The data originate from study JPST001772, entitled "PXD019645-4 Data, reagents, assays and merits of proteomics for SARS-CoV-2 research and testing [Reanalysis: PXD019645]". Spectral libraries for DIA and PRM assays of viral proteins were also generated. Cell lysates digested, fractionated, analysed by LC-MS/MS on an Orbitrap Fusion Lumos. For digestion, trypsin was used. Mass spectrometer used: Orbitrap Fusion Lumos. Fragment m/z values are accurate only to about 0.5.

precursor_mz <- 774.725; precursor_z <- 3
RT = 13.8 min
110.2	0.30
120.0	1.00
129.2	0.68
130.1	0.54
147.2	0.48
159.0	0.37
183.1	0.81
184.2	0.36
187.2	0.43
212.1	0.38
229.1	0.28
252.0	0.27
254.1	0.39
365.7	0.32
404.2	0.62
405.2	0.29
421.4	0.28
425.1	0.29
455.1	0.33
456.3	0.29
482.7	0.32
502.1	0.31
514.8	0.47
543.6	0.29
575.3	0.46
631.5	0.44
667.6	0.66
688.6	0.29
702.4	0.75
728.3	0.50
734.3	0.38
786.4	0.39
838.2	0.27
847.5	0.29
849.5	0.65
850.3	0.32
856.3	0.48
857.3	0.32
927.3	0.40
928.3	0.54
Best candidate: KPLEC[+57.0215]LDAFGATGIM[+15.9949]GLQWAK - fairly confident, 90%
PTMs: carbamidomethylation on C5 and oxidation on M15; Molecular formula: C104H164N26O30S2; Calculated monoisotopic mass: 2321.1548 Da; Backbone bonds with an ion: 6 of 20; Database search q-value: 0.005; Precursor neutral mass: 2321.153 Da; Stretches of unproven order: K1-E4, C5-D7, A8-I14, G16-Q18, W19-A20
Interpreted peaks:
110.2	0.30 ?
120.0	1.00 Imm-F
129.2	0.68 ?
130.1	0.54 ?
147.2	0.48 y(1)
159.0	0.37 Imm-W
183.1	0.81 ?
184.2	0.36 ?
187.2	0.43 ?
212.1	0.38 ?
229.1	0.28 ?
252.0	0.27 ?
254.1	0.39 ?
365.7	0.32 ?
404.2	0.62 y(3)
405.2	0.29 ?
421.4	0.28 ?
425.1	0.29 y(7)++
455.1	0.33 ?
456.3	0.29 ?
482.7	0.32 ?
502.1	0.31 ?
514.8	0.47 ?
543.6	0.29 ?
575.3	0.46 ?
631.5	0.44 ?
667.6	0.66 ?
688.6	0.29 ?
702.4	0.75 y(6)
728.3	0.50 ?
734.3	0.38 y(14)++
786.4	0.39 ?
838.2	0.27 ?
847.5	0.29 ?
849.5	0.65 y(7)
850.3	0.32 y(7) isotope
856.3	0.48 ?
857.3	0.32 ?
927.3	0.40 ?
928.3	0.54 y(17)++